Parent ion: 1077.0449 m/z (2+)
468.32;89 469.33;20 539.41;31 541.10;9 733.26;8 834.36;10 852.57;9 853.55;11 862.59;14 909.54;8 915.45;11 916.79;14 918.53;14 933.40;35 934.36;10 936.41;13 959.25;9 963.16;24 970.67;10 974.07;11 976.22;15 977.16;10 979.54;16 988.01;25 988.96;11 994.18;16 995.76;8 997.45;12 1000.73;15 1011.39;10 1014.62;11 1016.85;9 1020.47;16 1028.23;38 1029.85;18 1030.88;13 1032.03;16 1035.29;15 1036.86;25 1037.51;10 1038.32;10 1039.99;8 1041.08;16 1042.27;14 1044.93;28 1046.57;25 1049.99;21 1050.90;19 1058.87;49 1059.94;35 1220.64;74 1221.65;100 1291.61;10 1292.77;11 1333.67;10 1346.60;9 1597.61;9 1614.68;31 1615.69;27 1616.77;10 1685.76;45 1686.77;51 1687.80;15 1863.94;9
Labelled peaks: {"468.32": "y4", "469.33": "y4 M+1", "539.41": "y5", "733.26": "b6", "834.36": "a7", "852.57": "y8", "915.45": "b8-H2O", "933.40": "b8", "934.36": "b8 M+1", "1020.47": "y19(2+)", "1220.64": "y12", "1291.61": "y13", "1614.68": "b15", "1615.69": "b15 M+1", "1685.76": "b16", "1686.77": "b16 M+1"}
Sequence: LVDELM[+31.9898]EAPGDVEALAPPVR, weak
Precursor neutral mass: 2152.075 Da

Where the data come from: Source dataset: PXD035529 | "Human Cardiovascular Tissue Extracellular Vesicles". The study characterises the proteome of tissue-entrapped extracellular vesicles from human cardiovascular tissues to understand their role in vascular and valvular calcification. Vesicles were isolated from carotid arteries (endarterectomy tissue) and aortic valves, both normal and diseased, by enzymatic digestion, serial ultracentrifugation and density-gradient separation. Sample details: organism: Homo sapiens; material: carotid artery tissue extracellular vesicles. Cleaved with trypsin. Instrument = Orbitrap Fusion Lumos; fragmentation = CID. The fragment scans are low resolution (about ±0.5 m/z).